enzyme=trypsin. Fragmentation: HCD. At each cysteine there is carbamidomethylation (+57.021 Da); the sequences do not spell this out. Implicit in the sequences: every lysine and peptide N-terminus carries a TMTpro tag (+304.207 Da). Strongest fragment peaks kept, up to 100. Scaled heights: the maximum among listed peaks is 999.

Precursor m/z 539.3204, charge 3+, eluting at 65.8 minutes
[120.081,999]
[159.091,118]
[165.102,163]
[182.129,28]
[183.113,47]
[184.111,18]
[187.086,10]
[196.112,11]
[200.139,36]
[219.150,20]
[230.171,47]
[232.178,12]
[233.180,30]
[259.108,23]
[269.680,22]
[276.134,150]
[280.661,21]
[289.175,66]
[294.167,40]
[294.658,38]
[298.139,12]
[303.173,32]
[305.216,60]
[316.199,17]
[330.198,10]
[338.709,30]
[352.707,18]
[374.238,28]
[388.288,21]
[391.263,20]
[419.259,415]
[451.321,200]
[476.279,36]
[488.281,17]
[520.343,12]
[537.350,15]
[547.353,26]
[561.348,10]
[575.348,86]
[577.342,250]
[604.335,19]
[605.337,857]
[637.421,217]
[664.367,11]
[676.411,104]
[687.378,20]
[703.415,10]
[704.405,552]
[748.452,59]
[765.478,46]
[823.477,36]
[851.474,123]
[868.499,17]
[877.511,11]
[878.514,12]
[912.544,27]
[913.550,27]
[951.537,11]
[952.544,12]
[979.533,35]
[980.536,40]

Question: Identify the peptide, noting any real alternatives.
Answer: NWVFQVSK, 99%

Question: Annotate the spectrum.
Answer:
- imm. F, 120.08
- b2, 605.34
- b3, 704.41
- b1, 419.26
- a2, 577.34
- y3, 637.42
- y1, 451.32
- int(FQ), 276.13
- b4, 851.47
- imm. W, 159.09
- a3, 676.41
- intact tag, 305.22
- y4-NH3, 748.45
- y4, 765.48
- b5 13C, 980.54
- a4, 823.48
- b5, 979.53
- y4-H2O^2, 374.24
- y5 13C, 913.55
- y5, 912.54
- y2^2, 269.68
- a1, 391.26
- b3-NH3, 687.38
- y2-H2O, 520.34
- a5 13C, 952.54
- a5, 951.54

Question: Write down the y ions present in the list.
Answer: y1, y2, y3, y4 and y5.